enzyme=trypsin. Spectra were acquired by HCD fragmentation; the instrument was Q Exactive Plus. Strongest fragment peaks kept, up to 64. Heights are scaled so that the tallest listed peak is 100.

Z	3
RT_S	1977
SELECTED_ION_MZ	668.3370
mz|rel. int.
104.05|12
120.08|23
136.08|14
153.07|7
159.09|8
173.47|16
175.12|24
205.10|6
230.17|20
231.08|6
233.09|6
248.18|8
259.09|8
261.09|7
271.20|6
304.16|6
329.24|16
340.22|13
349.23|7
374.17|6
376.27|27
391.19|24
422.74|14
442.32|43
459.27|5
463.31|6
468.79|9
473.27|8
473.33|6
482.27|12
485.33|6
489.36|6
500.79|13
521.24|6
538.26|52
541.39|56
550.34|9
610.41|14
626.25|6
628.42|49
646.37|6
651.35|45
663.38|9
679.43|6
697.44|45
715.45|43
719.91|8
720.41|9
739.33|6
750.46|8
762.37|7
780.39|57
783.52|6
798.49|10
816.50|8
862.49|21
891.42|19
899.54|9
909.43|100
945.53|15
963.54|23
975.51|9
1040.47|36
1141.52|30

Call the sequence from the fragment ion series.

Given a precursor m/z of 668.3370 and a charge of 3+, the neutral mass equals 2001.989 Da.

y series read C-terminus first; origin at water plus a proton (19.018):
y1 175.12: +156.10 = R
y2 304.16: +129.04 = E
y3 391.19: +87.03 = S
y4 538.26: +147.07 = F
y5 651.35: +113.09 = L/I
y6 780.39: +129.04 = E
y7 909.43: +129.04 = E
y8 1040.47: +131.04 = M
y9 1141.52: +101.05 = T
Beyond the last y ion, up to the whole peptide (MH+): 861.48 = an unread stretch

Take a proton (1.007) as the start and read the b series from the N-terminus:
b1 329.24: +328.23 = V with the terminal +229.16
b2 442.32: +113.08 = L/I
b3 541.39: +99.07 = V
b4 628.42: +87.03 = S
b5 715.45: +87.03 = S
b6 862.49: +147.04 = M(+15.99)
b7 963.54: +101.05 = T

Assigned peptide [+229.1629]-VLVSSM[+15.9949]TMEEIFSER, theoretical mass 2001.995 Da. These steps cannot tell L from I.

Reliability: almost certain, 99%
Peak annotations: {"imm(M)": 104.05, "imm(F)": 120.08, "y1": 175.12, "int TM-CO": 205.10, "whole tag": 230.17, "int TM": 233.09, "int EE": 259.09, "int ME": 261.09, "y2": 304.16, "b1": 329.24, "y3-NH3": 374.17, "y3": 391.19, "b2": 442.32, "y4-NH3": 521.24, "y4": 538.26, "b3": 541.39, "b4-H2O": 610.41, "b4": 628.42, "y5": 651.35, "b5-H2O": 697.44, "b5": 715.45, "y6-H2O": 762.37, "y6": 780.39, "b6-CH4SO": 798.49, "b6": 862.49, "y7-H2O": 891.42, "b7-CH4SO": 899.54, "y7": 909.43, "b7-H2O": 945.53, "b7": 963.54, "y8": 1040.47, "y9": 1141.52}